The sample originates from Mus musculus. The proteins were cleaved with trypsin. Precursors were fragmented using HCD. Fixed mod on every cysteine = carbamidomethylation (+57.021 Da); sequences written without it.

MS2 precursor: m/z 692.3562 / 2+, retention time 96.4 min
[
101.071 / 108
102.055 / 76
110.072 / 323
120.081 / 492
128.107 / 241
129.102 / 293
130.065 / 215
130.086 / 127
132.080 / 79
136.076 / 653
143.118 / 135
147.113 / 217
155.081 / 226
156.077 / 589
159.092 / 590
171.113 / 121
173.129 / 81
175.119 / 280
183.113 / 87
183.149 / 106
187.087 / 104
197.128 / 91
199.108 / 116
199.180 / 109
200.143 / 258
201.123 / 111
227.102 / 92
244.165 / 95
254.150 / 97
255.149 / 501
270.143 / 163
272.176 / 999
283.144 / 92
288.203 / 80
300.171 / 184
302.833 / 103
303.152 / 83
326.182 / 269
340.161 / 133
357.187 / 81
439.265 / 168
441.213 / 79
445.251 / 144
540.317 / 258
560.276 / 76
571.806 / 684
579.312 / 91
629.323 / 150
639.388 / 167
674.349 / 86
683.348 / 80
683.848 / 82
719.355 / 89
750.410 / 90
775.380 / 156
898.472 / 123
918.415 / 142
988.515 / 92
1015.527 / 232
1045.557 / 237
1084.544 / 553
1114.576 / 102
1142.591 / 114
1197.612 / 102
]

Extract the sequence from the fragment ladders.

Neutral mass 1382.698 Da (precursor m/z 692.3562, 2+).

y series (read from the C-terminus; start 19.018, water plus a proton):
y1 156.077: +137.059 = H
y3 326.182: +170.105 = possibly A + V, or G + L/I (order not shown)
y4 439.265: +113.083 = L/I
y5 540.317: +101.052 = T
y6 639.388: +99.071 = V
y8 898.472: +259.084 = possibly C(+57.02) + V, or M + Q (order not shown)
y? 1084.544: +186.072 = possibly W, or A + D, or E + G (order not shown)
y? 1197.612: +113.068 = L/I
Whole peptide (MH+) minus the last y ion: 186.09 = W

From the N-terminus, the b series, with one proton (1.007) as its origin:
b2 300.171: +299.164 = possibly L/I + W (order not shown)
b3 357.187: +57.016 = G

b 357.187 plus y 898.472 differs from the neutral mass plus two protons by 129.05 = E

Together the steps give WLGE<gap 259.084>VTL<gap 170.105>H, with each open stretch written as its mass. Read L as L or I.

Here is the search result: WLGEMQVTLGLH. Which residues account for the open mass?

259.084: MQ, 259.099 by calculation
170.105: GL, 170.106 by calculation
Its calculated mass is 1382.702 Da, and the precursor gives 1382.698.

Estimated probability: 99%
Marked peaks: a2+ (272.176), Imm-W (159.092), y1+ (156.077), y10+ (1084.544), Imm-H (110.072), y3+ (326.182), y5+ (540.317), b2+ (300.171), y4+ (439.265), y6+ (639.388), y8+ (898.472), Imm-Q (101.071), y11+ (1197.612), y7-NH3+ (750.410), prec-NH3++ (683.848), b3+ (357.187), prec-H2O++ (683.348), Imm-E (102.055)